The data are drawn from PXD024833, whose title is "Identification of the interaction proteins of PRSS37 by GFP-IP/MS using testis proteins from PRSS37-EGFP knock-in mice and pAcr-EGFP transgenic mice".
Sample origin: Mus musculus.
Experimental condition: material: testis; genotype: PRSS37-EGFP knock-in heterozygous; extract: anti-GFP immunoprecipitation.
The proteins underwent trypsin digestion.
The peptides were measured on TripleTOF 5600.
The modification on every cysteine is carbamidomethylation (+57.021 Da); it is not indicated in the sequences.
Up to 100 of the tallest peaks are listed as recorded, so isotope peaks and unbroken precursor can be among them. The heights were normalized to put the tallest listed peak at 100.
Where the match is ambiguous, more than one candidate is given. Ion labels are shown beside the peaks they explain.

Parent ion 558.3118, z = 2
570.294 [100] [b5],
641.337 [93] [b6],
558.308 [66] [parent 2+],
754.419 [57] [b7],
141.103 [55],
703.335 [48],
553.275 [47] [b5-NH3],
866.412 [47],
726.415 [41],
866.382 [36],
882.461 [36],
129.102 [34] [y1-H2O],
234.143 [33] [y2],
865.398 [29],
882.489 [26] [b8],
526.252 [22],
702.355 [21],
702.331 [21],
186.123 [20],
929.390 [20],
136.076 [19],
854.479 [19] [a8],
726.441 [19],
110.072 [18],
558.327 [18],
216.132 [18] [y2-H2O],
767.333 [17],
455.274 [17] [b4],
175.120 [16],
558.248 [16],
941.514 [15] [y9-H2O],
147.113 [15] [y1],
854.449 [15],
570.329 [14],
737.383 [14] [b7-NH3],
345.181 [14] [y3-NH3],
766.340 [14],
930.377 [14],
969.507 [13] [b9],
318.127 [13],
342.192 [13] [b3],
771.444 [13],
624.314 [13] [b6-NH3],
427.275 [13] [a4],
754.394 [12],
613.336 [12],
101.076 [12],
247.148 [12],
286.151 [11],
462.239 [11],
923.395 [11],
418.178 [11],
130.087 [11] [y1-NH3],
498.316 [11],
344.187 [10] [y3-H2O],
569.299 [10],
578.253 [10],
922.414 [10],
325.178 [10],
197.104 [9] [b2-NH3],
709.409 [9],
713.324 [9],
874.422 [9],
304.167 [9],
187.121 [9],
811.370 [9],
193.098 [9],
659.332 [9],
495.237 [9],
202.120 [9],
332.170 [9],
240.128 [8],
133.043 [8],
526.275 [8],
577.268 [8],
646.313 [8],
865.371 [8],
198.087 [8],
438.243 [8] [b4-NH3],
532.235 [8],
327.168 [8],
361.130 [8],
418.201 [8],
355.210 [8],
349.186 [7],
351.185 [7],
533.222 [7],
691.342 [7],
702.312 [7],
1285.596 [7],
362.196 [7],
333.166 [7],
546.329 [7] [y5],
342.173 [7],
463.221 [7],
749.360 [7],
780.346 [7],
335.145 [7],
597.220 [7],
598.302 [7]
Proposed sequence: RGQIDALQSK
ID confidence: 0.99
Could also be: none found
PTMs: none; Molecular formula: C46H82N16O16; Precursor mass error: -0.4 ppm; Bond coverage: 7 of 9; Taxon: Mus musculus